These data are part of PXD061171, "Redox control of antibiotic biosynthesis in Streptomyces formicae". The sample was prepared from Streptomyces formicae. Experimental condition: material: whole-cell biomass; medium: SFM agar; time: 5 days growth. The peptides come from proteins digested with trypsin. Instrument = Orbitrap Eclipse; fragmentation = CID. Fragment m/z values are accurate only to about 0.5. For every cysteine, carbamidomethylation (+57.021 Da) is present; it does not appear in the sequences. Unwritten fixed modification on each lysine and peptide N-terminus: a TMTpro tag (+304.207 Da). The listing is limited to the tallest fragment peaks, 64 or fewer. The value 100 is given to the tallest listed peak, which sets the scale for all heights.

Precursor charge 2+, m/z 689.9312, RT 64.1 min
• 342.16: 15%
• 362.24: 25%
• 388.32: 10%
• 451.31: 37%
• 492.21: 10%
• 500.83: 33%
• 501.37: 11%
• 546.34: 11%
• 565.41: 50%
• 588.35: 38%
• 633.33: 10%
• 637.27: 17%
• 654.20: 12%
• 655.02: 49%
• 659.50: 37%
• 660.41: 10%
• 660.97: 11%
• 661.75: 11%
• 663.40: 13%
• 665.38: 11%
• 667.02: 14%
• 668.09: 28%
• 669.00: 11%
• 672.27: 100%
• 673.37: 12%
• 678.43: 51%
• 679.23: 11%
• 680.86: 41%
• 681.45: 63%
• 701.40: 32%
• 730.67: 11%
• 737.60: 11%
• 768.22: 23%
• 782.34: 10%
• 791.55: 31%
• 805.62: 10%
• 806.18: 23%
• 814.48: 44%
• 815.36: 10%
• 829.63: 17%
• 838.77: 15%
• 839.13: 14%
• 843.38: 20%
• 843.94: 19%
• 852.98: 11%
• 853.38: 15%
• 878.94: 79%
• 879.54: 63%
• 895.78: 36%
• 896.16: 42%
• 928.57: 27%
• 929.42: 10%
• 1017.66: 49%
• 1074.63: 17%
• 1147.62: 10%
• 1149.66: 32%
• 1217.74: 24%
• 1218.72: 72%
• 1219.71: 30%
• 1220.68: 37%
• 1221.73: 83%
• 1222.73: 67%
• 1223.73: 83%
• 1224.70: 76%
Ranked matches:
  GPELLNK, probability 99%
Mods: only the fixed ones; Precursor mass error: +0.1 ppm; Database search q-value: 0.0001; From protein: AAA ATPase forming ring-shaped complexes (arc, A0A291Q4L0); Protein positions: 312-318; Species: Streptomyces formicae; Precursor neutral mass: 1377.848 Da; Order taken from the database: P2-E3
Ions assigned: 362.24 (b1) | 451.31 (y1) | 565.41 (y2) | 588.35 (b3) | 678.43 (y3) | 680.86 (precursor-H2O(2+)) | 701.40 (b4) | 791.55 (y4) | 814.48 (b5) | 815.36 (b5 M+1) | 928.57 (b6) | 929.42 (b6 M+1) | 1017.66 (y6)